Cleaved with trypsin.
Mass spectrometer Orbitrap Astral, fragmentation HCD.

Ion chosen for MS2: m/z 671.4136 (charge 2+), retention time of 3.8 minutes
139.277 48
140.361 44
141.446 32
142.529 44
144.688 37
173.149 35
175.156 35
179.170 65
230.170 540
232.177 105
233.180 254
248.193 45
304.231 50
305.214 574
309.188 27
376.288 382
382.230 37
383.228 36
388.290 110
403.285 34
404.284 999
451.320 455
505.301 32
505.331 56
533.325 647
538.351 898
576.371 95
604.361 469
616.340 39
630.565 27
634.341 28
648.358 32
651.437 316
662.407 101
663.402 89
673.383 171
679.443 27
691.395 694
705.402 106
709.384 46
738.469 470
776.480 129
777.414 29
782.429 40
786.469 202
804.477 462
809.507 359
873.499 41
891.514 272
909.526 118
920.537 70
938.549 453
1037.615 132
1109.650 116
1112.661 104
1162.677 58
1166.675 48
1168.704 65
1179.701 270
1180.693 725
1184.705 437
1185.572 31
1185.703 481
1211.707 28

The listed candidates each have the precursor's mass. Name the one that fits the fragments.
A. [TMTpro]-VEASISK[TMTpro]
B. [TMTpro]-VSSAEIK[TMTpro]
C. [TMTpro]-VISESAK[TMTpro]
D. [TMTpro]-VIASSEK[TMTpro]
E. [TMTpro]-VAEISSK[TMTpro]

(A)

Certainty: confident, 99%
Labelled peaks: y1 +K[TMTpro] 451.320, y2 +S 538.351, y3 +I 651.437, y4 +S 738.469, y5 +A 809.507, y6 +E 938.549, b1 +[TMTpro]-V 404.284, b2 +E 533.325, b3 +A 604.361, b4 +S 691.395, b5 +I 804.477, b6 +S 891.514, y6-H2O 920.537, b4-H2O 673.383, b5-H2O 786.469, b6-H2O 873.499, a1 376.288, a2 505.331, a3 576.371, a4 663.402, a5 776.480, precursor-H2O 2+ 662.407, intact tag 305.214